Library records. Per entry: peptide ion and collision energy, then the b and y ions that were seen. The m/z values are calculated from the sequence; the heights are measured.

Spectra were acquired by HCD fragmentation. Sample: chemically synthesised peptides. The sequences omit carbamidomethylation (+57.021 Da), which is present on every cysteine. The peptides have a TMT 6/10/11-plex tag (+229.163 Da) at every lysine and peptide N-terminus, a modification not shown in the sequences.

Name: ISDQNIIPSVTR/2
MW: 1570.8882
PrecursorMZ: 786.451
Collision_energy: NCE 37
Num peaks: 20
175.119 52 y1
276.167 10 y2
343.254 51 b1
375.235 5 y3
430.286 18 b2
462.267 5 y4
545.313 91 b3
559.320 70 y5
672.404 24 y6
673.372 26 b4
785.488 12 y7
787.415 100 b5
899.531 22 y8
900.499 82 b6
1013.583 56 b7
1027.589 85 y9
1142.616 15 y10
1197.668 3 b9
1229.648 72 y11
1296.736 2 b10

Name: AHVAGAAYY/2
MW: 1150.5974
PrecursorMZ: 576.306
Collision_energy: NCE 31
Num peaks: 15
182.081 6 y1
301.207 2 b1
304.690 8 b4²⁺
333.200 54 b5²⁺
345.145 15 y2
368.719 100 b6²⁺
404.237 56 b7²⁺
438.266 17 b2
485.769 2 b8²⁺
537.335 12 b3
608.372 9 b4
665.393 8 b5
736.430 24 b6
807.467 38 b7
970.531 4 b8

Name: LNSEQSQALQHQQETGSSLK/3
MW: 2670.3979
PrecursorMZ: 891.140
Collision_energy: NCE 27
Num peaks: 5
672.359 100 y10²⁺
733.383 50 b11²⁺
797.413 100 b12²⁺
821.493 50 y6
925.963 50 b14²⁺

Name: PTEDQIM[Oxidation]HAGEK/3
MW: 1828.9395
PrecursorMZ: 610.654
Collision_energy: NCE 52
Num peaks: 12
327.223 1 b1
376.276 36 y1
385.722 3 y5²⁺
428.271 22 b2
505.318 8 y2
557.313 31 b3
562.340 40 y3
633.377 36 y4
672.340 100 b4
770.436 4 y5
800.399 47 b5
913.483 6 b6

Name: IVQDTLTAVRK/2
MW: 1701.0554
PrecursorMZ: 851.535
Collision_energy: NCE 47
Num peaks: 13
343.254 100 b1
376.276 61 y1
442.323 31 b2
532.377 6 y2
570.381 13 b3
631.445 3 y3
685.408 30 b4
702.482 7 y4
916.614 4 y6
1017.662 18 y7
1071.625 3 b8
1132.689 3 y8
1359.816 3 y10

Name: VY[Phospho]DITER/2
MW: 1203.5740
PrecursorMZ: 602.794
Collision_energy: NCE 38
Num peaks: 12
175.119 100 y1
304.162 15 y2
329.239 18 b1
405.209 13 y3
518.293 59 y4
572.268 8 b2
633.320 3 y5
687.295 68 b3
800.379 17 b4
876.350 7 y6
901.427 6 b5
1030.470 13 b6

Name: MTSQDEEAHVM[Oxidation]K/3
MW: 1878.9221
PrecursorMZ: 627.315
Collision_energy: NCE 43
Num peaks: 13
361.211 37 b1
376.276 100 y1
380.223 10 y4²⁺
462.258 35 b2
523.311 25 y2
549.290 29 b3
622.380 16 y3
629.782 10 b9²⁺
677.349 24 b4
792.376 90 b5
921.419 39 b6
1050.461 51 b7
1121.498 33 b8

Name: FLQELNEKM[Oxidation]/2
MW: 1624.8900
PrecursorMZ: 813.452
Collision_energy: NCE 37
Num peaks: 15
377.239 100 b1
490.323 58 b2
523.311 8 y2
618.381 43 b3
652.354 3 y3
730.929 26 b8²⁺
747.424 58 b4
766.397 4 y4
860.508 25 b5
879.481 3 y5
974.551 24 b6
1008.523 2 y6
1103.593 28 b7
1136.582 2 y7
1249.666 4 y8

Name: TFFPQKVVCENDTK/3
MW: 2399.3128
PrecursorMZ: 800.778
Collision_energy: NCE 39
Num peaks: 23
331.218 55 b1
376.276 40 y1
477.323 100 y2
478.286 71 b2
592.350 13 y3
604.366 59 b6²⁺
625.355 69 b3
653.900 33 b7²⁺
703.434 22 b8²⁺
706.393 26 y4
775.934 7 y9²⁺
783.449 5 b9²⁺
835.436 15 y5
839.964 5 y10²⁺
847.971 8 b10²⁺
850.466 8 b5
888.490 46 y11²⁺
962.024 10 y12²⁺
962.506 23 b12²⁺
995.467 28 y6
1035.558 7 y13²⁺
1094.535 19 y7
1193.603 11 y8

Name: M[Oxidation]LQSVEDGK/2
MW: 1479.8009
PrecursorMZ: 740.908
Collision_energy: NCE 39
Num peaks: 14
376.276 13 y1
377.206 16 b1
433.297 100 y2
490.290 4 b2
548.324 17 y3
618.348 4 b3
677.367 22 y4
705.380 4 b4
776.435 14 y5
804.449 2 b5
863.467 22 y6
991.526 7 y7
1048.518 2 b7
1104.610 10 y8

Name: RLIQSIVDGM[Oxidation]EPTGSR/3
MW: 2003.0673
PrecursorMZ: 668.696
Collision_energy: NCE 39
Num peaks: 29
175.119 54 y1
193.639 9 b1²⁺
250.181 4 b2²⁺
259.140 11 y5²⁺
262.151 5 y2
306.723 8 b3²⁺
319.172 19 y3
370.753 27 b4²⁺
386.271 9 b1
414.269 85 b5²⁺
420.220 13 y4
470.811 68 b6²⁺
499.355 3 b2
517.273 100 y5
520.345 37 b7²⁺
577.858 94 b8²⁺
606.369 43 b9²⁺
612.439 5 b3
646.315 28 y6
740.498 9 b4
744.408 6 b11²⁺
827.530 19 b5
850.372 10 y8
915.485 10 b15²⁺
940.614 13 b6
965.399 9 y9
1064.468 4 y10
1154.709 5 b8
1211.731 4 b9

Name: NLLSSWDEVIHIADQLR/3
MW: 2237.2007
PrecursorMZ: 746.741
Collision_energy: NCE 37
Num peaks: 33
175.119 19 y1
288.203 3 y2
344.213 11 b1
416.262 47 y3
426.738 47 y7²⁺
457.297 24 b2
483.280 6 y8²⁺
531.289 12 y4
532.814 3 y9²⁺
570.381 45 b3
597.336 2 y10²⁺
602.326 77 y5
657.413 37 b4
715.410 84 y6
744.445 43 b5
762.406 9 b11²⁺
791.405 1 y13²⁺
818.948 3 b12²⁺
852.469 100 y7
854.467 9 b13²⁺
911.980 5 b14²⁺
930.525 13 b6
965.553 47 y8
976.010 1 b15²⁺
1045.552 47 b7
1064.621 9 y9
1174.594 69 b8
1193.664 6 y10
1273.663 34 b9
1308.691 7 y11
1386.747 18 b10
1494.770 1 y12
1668.834 2 y14

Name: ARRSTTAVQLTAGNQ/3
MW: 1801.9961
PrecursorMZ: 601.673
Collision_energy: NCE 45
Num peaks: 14
147.076 62 y1
261.119 13 y2
301.207 3 b1
307.208 3 b3²⁺
318.141 2 y3
451.772 11 b6²⁺
457.308 3 b2
487.291 46 b7²⁺
536.825 73 b8²⁺
600.854 100 b9²⁺
657.396 10 b10²⁺
707.920 6 b11²⁺
973.574 2 b7
1072.642 3 b8

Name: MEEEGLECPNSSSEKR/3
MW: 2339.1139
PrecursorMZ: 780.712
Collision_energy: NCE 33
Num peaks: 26
175.119 45 y1
266.692 63 y2²⁺
361.211 33 b1
374.729 4 y4²⁺
461.761 9 y6²⁺
490.253 40 b2
532.377 21 y2
567.309 73 y8²⁺
619.296 37 b3
647.325 100 y9²⁺
711.846 18 y10²⁺
748.339 37 b4
768.388 7 y11²⁺
796.899 60 y12²⁺
805.360 91 b5
835.484 16 y5
861.420 35 y13²⁺
918.444 55 b6
922.516 17 y6
925.941 35 y14²⁺
990.463 33 y15²⁺
1047.487 95 b7
1083.508 85 b15²⁺
1133.611 60 y8
1207.517 39 b8
1293.642 9 y9